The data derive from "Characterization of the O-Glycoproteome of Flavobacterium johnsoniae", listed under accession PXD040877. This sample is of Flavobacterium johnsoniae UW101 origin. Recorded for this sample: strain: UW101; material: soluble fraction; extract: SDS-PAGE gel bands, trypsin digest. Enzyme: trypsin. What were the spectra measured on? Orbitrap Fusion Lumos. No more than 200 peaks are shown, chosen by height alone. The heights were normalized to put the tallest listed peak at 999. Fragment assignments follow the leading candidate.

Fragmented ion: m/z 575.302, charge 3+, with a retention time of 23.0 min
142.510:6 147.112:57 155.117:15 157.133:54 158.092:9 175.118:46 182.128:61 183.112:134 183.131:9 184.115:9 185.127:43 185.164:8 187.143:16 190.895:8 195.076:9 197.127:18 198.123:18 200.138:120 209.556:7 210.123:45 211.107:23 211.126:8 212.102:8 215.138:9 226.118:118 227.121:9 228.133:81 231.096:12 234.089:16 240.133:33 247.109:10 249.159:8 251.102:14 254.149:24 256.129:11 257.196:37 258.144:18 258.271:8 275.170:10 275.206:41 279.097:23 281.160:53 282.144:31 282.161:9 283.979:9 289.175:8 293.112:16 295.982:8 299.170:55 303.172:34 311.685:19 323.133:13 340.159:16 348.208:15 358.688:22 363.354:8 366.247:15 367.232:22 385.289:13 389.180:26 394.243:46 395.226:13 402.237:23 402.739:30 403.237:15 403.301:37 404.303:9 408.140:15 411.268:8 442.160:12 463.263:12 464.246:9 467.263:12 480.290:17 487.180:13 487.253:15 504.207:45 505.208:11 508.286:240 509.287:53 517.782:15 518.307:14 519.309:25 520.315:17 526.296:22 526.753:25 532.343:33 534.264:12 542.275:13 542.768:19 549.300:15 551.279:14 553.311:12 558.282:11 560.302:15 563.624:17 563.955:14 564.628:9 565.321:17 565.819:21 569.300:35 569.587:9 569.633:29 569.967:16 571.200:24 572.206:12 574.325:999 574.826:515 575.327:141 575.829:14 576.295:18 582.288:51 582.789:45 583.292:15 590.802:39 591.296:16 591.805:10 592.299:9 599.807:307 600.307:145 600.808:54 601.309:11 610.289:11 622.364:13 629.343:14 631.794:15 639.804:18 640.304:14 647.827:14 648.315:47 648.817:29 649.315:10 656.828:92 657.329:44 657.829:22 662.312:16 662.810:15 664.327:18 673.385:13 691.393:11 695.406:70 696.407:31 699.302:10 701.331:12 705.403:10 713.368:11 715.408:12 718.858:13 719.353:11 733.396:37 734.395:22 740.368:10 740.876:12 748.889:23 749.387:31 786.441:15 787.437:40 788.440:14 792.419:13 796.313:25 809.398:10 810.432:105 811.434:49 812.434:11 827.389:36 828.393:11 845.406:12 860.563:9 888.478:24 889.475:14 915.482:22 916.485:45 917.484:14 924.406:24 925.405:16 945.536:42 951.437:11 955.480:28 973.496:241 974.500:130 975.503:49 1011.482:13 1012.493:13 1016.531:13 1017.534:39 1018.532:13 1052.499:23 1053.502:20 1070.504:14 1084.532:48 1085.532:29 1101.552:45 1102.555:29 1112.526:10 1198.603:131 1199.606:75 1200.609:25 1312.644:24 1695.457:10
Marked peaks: y1 (147.112); y2 (275.206); y3 (403.301); y4 (532.343); y5 (695.406); y5^2 (348.208); y6 (810.432); y7 (973.496); y7^2 (487.253); y8 (1101.552); y8^2 (551.279); y9 (1198.603); y9^2 (599.807); y10 (1312.644); y10^2 (656.828); y11^2 (713.368); y12^2 (748.889); b2 (228.133); b3 (299.170); b5 (526.296); y2-H2O (257.196); y3-H2O (385.289); y6-H2O (792.419); y7-H2O (955.480); y8-NH3 (1084.532); y8-H2O^2 (542.275); y8-NH3^2 (542.768); y9-H2O^2 (590.802); y9-NH3^2 (591.296); y10-H2O^2 (647.827); y10-NH3^2 (648.315); y12-NH3^2 (740.368); b2-H2O (210.123); b2-NH3 (211.107); b3-H2O (281.160); b3-NH3 (282.144); b4-H2O (394.243); b4-NH3 (395.226); b5-H2O (508.286); b7-H2O (733.396); b9-H2O (1011.482); a2 (200.138); prec-H2O^3 (569.300); int(AL-CO) (157.133); int(AL) (185.127); int(PQ-CO) (198.123); int(NP) (212.102); int(PQ) (226.118); int(EK-H2O) (240.133); int(YD-CO) (251.102); int(EK) (258.144); int(YD) (279.097); int(YE) (293.112); int(NPQ) (340.159); int(PQY) (389.180); int(DYE) (408.140); int(YDY) (442.160); int(PQYD) (504.207); int(YEKK) (549.300); int(YDYE) (571.200); int(PQYDYE) (796.313); b2-H2O M+1 (211.126); int(PQ) M+1 (227.121); b3-H2O M+1 (282.161); y3 M+1 (404.303); int(PQYD) M+1 (505.208); b5-H2O M+1 (509.287); prec-H2O^3 M+1 (569.633); prec-H2O^3 M+2 (569.967); int(YDYE) M+1 (572.206); y9^2 M+1 (600.307); y9^2 M+2 (600.808); y9^2 M+3 (601.309); y10-NH3^2 M+1 (648.817); y10-NH3^2 M+2 (649.315); y10^2 M+1 (657.329); y10^2 M+2 (657.829); y5 M+1 (696.407); b7-H2O M+1 (734.395); y12-NH3^2 M+1 (740.876); y12^2 M+1 (749.387); y6 M+1 (811.434); y6 M+2 (812.434); y7 M+1 (974.500); y7 M+2 (975.503); b9-H2O M+1 (1012.493); y8-NH3 M+1 (1085.532); y8 M+1 (1102.555); y9 M+1 (1199.606); y9 M+2 (1200.609)
First choice: QVALNPQYDYEKKK (0.99)
PTMs: none; Calculated mass: 1722.8941 Da; Protein: DUF541 domain-containing protein (Fjoh_4501, A5FBC4); Organism: Flavobacterium johnsoniae